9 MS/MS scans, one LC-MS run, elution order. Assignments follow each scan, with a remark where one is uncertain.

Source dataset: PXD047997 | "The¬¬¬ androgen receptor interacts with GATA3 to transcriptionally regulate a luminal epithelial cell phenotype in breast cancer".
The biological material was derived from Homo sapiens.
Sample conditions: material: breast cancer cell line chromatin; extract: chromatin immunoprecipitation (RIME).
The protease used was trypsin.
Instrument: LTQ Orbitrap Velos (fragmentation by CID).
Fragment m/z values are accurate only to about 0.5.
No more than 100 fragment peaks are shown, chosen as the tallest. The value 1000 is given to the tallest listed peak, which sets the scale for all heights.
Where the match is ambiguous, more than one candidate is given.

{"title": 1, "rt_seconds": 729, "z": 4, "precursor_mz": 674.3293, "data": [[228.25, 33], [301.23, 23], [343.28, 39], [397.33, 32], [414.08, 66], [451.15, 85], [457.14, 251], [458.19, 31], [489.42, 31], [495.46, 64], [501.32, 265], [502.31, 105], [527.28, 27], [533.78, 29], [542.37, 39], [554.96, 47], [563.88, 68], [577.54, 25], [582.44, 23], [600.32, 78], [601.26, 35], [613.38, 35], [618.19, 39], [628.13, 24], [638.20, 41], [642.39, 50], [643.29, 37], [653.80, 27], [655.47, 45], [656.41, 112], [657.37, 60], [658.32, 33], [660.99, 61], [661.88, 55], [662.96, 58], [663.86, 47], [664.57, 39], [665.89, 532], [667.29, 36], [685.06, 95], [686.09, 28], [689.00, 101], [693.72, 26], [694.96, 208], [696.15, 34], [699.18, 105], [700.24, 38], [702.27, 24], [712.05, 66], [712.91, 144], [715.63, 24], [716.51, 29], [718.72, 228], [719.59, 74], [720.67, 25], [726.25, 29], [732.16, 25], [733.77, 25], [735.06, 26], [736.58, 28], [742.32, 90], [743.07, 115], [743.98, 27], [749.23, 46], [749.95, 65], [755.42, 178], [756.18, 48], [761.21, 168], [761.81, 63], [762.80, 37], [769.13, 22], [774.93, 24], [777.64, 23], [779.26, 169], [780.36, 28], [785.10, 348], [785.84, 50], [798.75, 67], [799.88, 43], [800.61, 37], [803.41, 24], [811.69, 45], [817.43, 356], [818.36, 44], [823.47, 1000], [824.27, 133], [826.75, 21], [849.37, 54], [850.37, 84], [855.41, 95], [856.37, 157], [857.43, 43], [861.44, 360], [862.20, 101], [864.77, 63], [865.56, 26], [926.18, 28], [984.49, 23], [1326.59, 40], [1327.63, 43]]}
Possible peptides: {"LNDAQAPKEEDN(deam)NKPGKEDGNKPGK": "fairly confident", "LNDAQAPKEEDNN(deam)KPGKEDGNKPGK": "doubtful"}
PTMs: deamidation on N12 | Mass error: -0.4 ppm
Marked peaks, assuming the first: b2 at 228.25; y3 at 301.23; b3 at 343.28; y13+++ at 457.14; b5 at 542.37; y6 at 600.32; y6 isotope at 601.26; b6 at 613.38; y13++ at 685.06; y19+++ at 694.96; b19+++ at 699.18; y20+++ at 718.72; y14++ at 742.32; y21+++ at 761.21; b14++ at 785.10; y23-H2O+++ or y23-NH3+++ at 817.43; y23+++ at 823.47; b24+++ at 850.37; y24+++ at 861.44; b12 at 1326.59

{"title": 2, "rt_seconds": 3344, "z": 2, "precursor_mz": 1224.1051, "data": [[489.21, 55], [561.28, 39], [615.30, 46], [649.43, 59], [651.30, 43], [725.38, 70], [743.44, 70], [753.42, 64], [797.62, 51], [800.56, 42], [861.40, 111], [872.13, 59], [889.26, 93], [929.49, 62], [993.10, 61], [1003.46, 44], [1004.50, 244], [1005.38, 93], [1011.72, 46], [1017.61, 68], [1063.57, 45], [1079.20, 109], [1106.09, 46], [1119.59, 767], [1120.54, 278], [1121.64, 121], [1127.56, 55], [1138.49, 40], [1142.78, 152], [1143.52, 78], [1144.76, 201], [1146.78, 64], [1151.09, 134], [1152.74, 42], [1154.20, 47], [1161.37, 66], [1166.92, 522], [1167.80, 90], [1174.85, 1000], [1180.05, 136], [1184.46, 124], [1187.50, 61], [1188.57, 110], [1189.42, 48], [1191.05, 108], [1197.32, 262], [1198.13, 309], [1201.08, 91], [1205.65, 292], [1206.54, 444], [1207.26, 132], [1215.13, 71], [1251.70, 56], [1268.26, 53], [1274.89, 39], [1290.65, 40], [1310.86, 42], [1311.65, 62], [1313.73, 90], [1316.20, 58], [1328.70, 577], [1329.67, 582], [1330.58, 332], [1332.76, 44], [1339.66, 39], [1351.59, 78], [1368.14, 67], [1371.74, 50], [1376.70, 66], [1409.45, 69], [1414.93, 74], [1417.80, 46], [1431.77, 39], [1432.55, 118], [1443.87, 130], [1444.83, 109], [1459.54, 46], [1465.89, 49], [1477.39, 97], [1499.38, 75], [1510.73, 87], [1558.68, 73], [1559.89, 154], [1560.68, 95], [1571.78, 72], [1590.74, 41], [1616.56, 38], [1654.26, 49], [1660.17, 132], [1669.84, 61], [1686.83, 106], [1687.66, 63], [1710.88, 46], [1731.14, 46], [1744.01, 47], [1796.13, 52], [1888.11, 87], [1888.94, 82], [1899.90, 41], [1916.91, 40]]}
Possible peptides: {"N(deam)GFIQSLKDDPSQSANVLGEAQK": "tentative", "NGFIQ(deam)SLKDDPSQSANVLGEAQK": "doubtful"}
Marked peaks, assuming the first: b5 at 561.28; b7-H2O at 743.44; a8 at 861.40; b8 at 889.26; y9 at 929.49; b9 at 1004.50; b9 isotope at 1005.38; b10 at 1119.59; b10 isotope at 1120.54; y11-NH3 at 1127.56; y11 at 1144.76; b22++ at 1151.09; y22++ at 1166.92; a11 at 1188.57; precursor-H2O++ at 1215.13; y13-H2O at 1310.86; y13-NH3 at 1311.65; y13 at 1328.70; y13 isotope at 1329.67; b13 at 1431.77; y14 at 1443.87; y14 isotope at 1444.83; y15 at 1558.68; b15-H2O at 1571.78; y16-NH3 at 1669.84; y16 or b16-NH3 at 1686.83

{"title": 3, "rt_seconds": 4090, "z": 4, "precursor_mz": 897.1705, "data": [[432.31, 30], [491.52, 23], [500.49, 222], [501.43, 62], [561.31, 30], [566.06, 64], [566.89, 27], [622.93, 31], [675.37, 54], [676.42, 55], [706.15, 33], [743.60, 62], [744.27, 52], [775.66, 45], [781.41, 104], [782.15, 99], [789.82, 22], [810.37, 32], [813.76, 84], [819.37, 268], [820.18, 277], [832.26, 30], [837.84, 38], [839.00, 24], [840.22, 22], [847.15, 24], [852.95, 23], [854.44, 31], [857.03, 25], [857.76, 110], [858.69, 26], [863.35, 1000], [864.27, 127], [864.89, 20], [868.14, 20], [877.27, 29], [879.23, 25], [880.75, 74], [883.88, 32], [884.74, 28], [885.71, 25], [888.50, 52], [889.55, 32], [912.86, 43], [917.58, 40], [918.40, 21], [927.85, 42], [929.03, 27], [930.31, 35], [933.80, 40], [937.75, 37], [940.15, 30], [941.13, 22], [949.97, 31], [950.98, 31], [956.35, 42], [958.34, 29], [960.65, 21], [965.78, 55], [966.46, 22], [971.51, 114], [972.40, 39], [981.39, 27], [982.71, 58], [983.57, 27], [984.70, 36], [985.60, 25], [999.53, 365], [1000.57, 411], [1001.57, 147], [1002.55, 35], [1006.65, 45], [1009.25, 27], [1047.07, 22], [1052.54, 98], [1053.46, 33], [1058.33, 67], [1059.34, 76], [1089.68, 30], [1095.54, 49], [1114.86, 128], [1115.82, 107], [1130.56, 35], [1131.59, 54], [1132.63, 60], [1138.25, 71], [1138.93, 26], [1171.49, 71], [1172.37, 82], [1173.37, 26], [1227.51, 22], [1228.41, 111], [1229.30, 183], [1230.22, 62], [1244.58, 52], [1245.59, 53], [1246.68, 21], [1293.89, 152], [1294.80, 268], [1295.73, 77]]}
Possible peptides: {"ADAQQN(deam)KFN(deam)KDQQSAFYEILNMPNLNEEQR": "doubtful", "ADAQ(deam)QN(deam)KFNKDQQSAFYEILNMPNLNEEQR": "doubtful", "ADAQQ(deam)N(deam)KFNKDQQSAFYEILNMPNLNEEQR": "doubtful", "ADAQ(deam)QNKFN(deam)KDQQSAFYEILNMPNLNEEQR": "doubtful"}
Marked peaks, assuming the first: y3 at 432.31; y8++ at 500.49; y4 at 561.31; y5 at 675.37; b20+++ at 781.41; b22+++ at 863.35; b25+++ at 971.51; y8 at 999.53; b27+++ at 1052.54; b19++ at 1114.86; y29+++ at 1172.37; b21++ at 1228.41; b22++ at 1293.89

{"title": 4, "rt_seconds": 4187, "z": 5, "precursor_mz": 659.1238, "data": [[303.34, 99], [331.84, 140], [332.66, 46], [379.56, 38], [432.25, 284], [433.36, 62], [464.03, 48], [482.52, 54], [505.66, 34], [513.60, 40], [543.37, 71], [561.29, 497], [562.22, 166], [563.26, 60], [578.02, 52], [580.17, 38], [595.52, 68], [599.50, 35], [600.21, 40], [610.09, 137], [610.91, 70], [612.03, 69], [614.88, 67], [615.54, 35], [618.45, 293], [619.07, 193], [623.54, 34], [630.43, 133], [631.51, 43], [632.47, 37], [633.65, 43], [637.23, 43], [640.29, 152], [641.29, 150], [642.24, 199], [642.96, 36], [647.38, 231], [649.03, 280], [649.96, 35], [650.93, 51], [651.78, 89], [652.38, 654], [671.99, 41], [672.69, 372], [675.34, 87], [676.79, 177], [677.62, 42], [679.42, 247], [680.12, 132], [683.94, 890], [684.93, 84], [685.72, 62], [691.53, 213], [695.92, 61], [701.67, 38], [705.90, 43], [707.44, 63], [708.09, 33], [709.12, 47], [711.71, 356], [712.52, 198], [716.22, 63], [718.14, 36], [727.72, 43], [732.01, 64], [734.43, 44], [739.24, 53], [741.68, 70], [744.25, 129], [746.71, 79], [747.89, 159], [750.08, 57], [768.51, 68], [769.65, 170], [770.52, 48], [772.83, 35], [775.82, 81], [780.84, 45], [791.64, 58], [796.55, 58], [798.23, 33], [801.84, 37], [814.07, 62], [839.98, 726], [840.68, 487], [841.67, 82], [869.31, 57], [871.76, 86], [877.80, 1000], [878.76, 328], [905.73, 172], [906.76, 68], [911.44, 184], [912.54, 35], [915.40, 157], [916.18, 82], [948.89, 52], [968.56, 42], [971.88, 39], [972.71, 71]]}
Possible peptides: {"ADNKFN(deam)KEQQN(deam)AFYEILHLPNLTEEQR": "doubtful", "ADN(deam)KFNKEQQN(deam)AFYEILHLPNLTEEQR": "doubtful", "ADNKFN(deam)KEQ(deam)QNAFYEILHLPNLTEEQR": "doubtful", "ADNKFN(deam)KEQQ(deam)NAFYEILHLPNLTEEQR": "doubtful"}
Marked peaks, assuming the first: y2 at 303.34; y5++ at 331.84; y3 at 432.25; y3 isotope at 433.36; y4 at 561.29; y4 isotope at 562.22; y10++ at 619.07; y11++ at 675.34; b13++ or b19+++ at 769.65; b21+++ at 839.98; y14++ or b22+++ at 877.80; b23+++ at 911.44; b15++ at 915.40

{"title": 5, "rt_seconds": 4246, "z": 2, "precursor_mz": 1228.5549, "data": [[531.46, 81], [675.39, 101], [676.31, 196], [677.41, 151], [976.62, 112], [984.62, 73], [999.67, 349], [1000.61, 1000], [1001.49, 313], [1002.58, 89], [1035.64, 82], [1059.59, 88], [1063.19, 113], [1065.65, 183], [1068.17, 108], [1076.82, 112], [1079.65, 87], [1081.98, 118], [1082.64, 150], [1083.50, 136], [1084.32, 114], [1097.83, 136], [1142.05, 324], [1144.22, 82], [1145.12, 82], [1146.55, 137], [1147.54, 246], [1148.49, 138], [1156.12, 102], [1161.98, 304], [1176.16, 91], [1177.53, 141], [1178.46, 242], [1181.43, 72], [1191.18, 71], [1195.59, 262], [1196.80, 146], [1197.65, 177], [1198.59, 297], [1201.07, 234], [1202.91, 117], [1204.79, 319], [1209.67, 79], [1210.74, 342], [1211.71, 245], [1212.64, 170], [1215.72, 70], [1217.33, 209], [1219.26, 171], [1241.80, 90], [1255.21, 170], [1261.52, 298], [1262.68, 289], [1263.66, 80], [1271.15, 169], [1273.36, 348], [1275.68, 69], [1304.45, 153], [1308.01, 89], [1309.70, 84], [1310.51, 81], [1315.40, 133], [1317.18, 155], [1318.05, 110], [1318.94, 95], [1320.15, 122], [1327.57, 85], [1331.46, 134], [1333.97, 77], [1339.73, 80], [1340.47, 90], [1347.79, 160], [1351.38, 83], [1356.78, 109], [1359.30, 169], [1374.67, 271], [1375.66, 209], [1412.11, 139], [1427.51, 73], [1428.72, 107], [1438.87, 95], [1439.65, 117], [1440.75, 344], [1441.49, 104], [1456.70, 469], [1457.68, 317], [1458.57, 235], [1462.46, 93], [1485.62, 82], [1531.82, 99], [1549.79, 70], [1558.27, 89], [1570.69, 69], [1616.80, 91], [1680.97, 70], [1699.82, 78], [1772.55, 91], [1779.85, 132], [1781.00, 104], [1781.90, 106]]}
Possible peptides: {"DQQSAFYEILNM(ox)PNLN(deam)EEQR": "doubtful", "DQQSAFYEILNM(ox)PNLNEEQ(deam)R": "doubtful", "DQQSAFYEILNM(ox)PN(deam)LNEEQR": "doubtful"}
Marked peaks, assuming the first: y5 at 676.31; y16++ at 999.67; y8 at 1000.61; y8 isotope at 1001.49; b9 at 1082.64; y9 at 1147.54; y9 isotope at 1148.49; b10-H2O at 1177.53; b10 at 1195.59; y10 at 1261.52; y10 isotope at 1262.68; b11 at 1309.70; b11 isotope at 1310.51; y11 at 1374.67; y11 isotope at 1375.66; a12 at 1428.72; b12-NH3 at 1439.65; b12 at 1456.70; b12 isotope at 1457.68; y13 at 1616.80; y14 at 1779.85; y14 isotope at 1781.00

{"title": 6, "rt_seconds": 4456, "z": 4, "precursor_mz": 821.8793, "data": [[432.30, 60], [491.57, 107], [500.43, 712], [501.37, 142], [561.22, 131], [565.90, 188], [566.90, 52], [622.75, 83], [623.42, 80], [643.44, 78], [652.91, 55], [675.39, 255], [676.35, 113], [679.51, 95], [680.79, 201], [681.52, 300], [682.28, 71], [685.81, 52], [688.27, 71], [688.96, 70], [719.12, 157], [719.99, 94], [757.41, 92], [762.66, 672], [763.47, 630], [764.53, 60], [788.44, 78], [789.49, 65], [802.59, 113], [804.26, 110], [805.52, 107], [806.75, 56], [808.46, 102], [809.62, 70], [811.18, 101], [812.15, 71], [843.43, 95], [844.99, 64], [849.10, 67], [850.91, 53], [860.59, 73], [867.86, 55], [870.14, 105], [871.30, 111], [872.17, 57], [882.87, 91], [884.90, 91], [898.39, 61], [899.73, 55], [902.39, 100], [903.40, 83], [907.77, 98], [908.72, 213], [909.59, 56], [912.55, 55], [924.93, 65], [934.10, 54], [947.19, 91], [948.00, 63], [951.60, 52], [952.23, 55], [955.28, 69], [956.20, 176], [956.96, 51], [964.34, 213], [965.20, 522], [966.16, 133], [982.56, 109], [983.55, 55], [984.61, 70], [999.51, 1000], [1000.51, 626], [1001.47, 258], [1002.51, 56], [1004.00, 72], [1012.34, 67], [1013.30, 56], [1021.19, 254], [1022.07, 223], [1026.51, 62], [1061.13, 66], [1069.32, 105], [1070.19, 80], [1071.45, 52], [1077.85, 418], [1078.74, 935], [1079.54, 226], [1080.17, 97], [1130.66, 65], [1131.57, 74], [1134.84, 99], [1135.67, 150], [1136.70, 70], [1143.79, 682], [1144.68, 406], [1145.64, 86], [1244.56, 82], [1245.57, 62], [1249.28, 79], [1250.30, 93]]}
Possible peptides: {"ADNNFNKEQQN(deam)AFYEILNMPNLNEEQR": "doubtful", "ADNNFNKEQQ(deam)NAFYEILNMPNLNEEQR": "doubtful", "ADNNFNKEQ(deam)QNAFYEILNMPNLNEEQR": "doubtful", "ADN(deam)NFNKEQQNAFYEILNMPNLNEEQR": "doubtful"}
Marked peaks, assuming the first: y3 at 432.30; y8++ at 500.43; y4 at 561.22; y9++ at 565.90; y10++ at 622.75; y5 at 675.39; y11++ or b12-H2O++ at 679.51; y6 at 788.44; b7 at 804.26; b14++ at 843.43; y7 at 902.39; b15++ at 907.77; y22+++ at 908.72; b16++ at 964.34; y8 at 999.51; y8 isotope at 1000.51; b17++ at 1021.19; b18++ at 1077.85; y9 at 1130.66; b19++ at 1143.79; y10 at 1244.56; y10 isotope at 1245.57; b21++ at 1249.28

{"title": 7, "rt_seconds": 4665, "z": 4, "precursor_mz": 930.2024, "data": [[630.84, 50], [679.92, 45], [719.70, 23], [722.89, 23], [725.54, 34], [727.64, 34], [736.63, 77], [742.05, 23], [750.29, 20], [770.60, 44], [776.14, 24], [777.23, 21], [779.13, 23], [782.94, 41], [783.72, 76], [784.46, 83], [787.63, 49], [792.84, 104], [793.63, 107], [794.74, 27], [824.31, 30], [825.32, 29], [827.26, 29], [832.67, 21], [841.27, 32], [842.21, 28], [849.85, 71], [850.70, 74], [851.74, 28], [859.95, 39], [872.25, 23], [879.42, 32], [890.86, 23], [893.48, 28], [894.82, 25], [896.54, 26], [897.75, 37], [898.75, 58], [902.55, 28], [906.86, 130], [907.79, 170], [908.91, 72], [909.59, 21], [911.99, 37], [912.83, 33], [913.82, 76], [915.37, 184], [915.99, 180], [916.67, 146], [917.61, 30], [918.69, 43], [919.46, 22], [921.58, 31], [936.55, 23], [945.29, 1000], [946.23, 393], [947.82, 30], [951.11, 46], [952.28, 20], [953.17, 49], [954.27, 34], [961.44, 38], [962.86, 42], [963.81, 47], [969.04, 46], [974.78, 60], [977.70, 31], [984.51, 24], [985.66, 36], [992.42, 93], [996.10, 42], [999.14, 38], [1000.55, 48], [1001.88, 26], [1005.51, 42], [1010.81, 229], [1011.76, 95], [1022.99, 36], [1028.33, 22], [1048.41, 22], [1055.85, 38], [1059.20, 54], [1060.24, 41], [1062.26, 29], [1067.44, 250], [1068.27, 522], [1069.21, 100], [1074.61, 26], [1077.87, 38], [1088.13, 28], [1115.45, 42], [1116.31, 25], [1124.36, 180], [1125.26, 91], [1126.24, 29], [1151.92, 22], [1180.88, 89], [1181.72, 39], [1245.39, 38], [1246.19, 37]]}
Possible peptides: {"FNKDQQSAFYEILNMPNLNEEQRN(deam)GFIQ(deam)SLK": "tentative", "FNKDQQSAFYEILNMPNLN(deam)EEQRNGFIQ(deam)SLK": "doubtful", "FNKDQQSAFYEILNMPNLN(deam)EEQRN(deam)GFIQSLK": "doubtful"}
Marked peaks, assuming the first: y7 at 793.63; y7 isotope at 794.74; b15-H2O++ at 906.86; y16++ at 945.29; y17++ at 1010.81; y19++ at 1124.36; y20++ at 1180.88

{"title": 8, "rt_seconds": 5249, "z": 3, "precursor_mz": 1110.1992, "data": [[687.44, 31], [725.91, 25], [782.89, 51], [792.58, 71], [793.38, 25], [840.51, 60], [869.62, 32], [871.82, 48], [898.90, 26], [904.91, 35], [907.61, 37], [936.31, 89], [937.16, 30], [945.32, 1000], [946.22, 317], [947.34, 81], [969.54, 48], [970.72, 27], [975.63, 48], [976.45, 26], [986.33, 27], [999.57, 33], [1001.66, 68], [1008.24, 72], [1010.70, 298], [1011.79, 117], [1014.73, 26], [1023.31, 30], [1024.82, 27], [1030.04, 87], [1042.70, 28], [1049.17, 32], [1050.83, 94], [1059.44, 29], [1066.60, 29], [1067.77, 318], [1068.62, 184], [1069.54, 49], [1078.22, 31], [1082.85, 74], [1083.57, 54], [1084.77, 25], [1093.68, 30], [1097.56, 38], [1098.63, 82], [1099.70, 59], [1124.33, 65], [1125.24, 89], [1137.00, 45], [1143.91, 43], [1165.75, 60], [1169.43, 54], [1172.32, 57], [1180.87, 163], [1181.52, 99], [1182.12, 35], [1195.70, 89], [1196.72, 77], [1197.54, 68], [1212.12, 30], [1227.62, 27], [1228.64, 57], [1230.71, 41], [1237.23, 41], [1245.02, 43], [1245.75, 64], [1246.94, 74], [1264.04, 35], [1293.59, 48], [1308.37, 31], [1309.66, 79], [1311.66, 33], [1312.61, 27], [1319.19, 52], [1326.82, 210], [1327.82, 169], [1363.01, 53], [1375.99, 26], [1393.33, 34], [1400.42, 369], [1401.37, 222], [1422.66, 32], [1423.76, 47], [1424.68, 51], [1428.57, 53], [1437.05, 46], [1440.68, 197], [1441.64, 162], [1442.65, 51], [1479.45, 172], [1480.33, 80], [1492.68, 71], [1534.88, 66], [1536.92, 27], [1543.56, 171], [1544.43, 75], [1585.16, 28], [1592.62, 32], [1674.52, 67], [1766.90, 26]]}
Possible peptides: {"DQQSAFYEILNMPNLNEEQ(deam)RN(deam)GFIQSLK": "tentative", "DQQSAFYEILNMPNLN(deam)EEQRN(deam)GFIQSLK": "doubtful", "DQQSAFYEILNMPNLNEEQRN(deam)GFIQ(deam)SLK": "doubtful", "DQQSAFYEILNMPNLNEEQ(deam)RNGFIQ(deam)SLK": "doubtful"}
Marked peaks, assuming the first: y7 at 792.58; y7 isotope at 793.38; b7 at 840.51; y8 at 907.61; y16-H2O++ or y16-NH3++ at 936.31; y16++ at 945.32; b8 at 969.54; b8 isotope at 970.72; y17++ at 1010.70; y18++ at 1067.77; y20++ at 1180.87; b10 at 1195.70; b10 isotope at 1196.72; b11 at 1309.66; y22++ at 1326.82; y23++ at 1400.42; b12 at 1440.68; b12 isotope at 1441.64; y25++ at 1479.45; y26++ at 1543.56

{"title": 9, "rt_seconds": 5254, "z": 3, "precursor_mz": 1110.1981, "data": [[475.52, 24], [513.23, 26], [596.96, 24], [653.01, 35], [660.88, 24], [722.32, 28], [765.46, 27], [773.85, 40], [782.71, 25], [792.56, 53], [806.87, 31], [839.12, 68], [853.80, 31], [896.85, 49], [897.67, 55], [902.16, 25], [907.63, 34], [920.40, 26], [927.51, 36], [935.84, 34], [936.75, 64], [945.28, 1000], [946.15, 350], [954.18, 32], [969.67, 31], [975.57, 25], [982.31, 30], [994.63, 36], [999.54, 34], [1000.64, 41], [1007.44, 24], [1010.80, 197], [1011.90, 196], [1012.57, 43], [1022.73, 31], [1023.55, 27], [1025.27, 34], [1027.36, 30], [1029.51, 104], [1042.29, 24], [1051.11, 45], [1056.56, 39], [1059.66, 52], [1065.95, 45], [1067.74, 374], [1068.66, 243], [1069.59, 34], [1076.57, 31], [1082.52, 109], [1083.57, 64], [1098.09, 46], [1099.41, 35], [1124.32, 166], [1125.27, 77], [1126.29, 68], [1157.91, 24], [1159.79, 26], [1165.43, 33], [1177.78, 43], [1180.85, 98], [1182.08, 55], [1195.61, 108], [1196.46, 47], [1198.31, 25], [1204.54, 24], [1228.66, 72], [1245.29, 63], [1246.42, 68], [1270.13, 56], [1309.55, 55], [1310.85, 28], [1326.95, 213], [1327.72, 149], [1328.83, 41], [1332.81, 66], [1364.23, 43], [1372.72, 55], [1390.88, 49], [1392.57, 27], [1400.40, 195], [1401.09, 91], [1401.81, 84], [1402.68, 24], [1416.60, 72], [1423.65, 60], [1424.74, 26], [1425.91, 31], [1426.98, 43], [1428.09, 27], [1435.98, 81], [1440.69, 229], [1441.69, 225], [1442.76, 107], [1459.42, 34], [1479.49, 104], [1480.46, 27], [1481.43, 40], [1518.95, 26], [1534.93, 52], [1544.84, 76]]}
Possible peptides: {"DQQSAFYEILNMPN(deam)LNEEQRN(deam)GFIQSLK": "tentative", "DQQSAFYEILNMPNLN(deam)EEQRN(deam)GFIQSLK": "doubtful", "DQQSAFYEILNMPNLNEEQ(deam)RN(deam)GFIQSLK": "doubtful"}
Marked peaks, assuming the first: y7 at 792.56; y8 at 907.63; y16++ at 945.28; y17++ at 1010.80; y26+++ at 1029.51; y18++ at 1067.74; b9 at 1082.52; b9 isotope at 1083.57; y19++ at 1124.32; y20++ at 1180.85; b10 at 1195.61; b10 isotope at 1196.46; b11 at 1309.55; y22++ at 1326.95; y23++ at 1400.40; y24++ at 1435.98; b12 at 1440.69; b12 isotope at 1441.69; y25++ at 1479.49